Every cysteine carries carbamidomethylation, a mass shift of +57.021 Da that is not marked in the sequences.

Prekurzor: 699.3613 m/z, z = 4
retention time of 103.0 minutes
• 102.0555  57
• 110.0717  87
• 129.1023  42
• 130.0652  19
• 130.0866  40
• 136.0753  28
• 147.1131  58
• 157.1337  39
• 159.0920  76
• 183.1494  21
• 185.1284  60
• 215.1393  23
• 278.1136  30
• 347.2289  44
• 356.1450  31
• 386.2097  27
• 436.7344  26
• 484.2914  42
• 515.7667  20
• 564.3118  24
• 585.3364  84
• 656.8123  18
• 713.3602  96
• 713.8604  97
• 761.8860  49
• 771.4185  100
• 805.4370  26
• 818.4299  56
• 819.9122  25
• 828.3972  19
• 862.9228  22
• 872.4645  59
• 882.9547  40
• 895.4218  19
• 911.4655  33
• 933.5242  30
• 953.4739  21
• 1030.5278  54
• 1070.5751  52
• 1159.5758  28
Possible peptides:
1. LALEHIQQHPEEPLEGTTWTHSLK	99%
PTMs: none; Precursor error: +2.7 ppm; Matched intensity: 87%; Backbone bonds with an ion: 15 of 23; Order not shown by the fragments: L1-A2, L3-H5, I6-Q8, P10-E12, S22-L23
Ion assignments: y1 +K at 147.1131, y3 +SL at 347.2289, y4 +H at 484.2914, y5 +T at 585.3364, y6 +W at 771.4185, y6^2 at 386.2097, y7 +T at 872.4645, y7^2 at 436.7344, y9 +GT at 1030.5278, y9^2 at 515.7667, y10 +E at 1159.5758, y15^2 at 862.9228, b2 +LA at 185.1284, b5 +LEH at 564.3118, b8 +IQQ at 933.5242, b9 +H at 1070.5751, b12^2 +PEE at 713.3602, b13^2 +P at 761.8860, b14^2 +L at 818.4299, b15^2 +E at 882.9547, b16^2 +G at 911.4655, y1-18 at 129.1023, y1-17 at 130.0866, b17-17^2 at 953.4739, a2 at 157.1337, int. PEE at 356.1450, immonium E at 102.0555, immonium H at 110.0717, immonium W at 159.0920, b12^2 isotope at 713.8604

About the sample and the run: Material from Homo sapiens was analysed. Recorded for this sample: strain: MCF7; material: cell line. Enzyme used for proteolysis: trypsin. Dissociation method: HCD.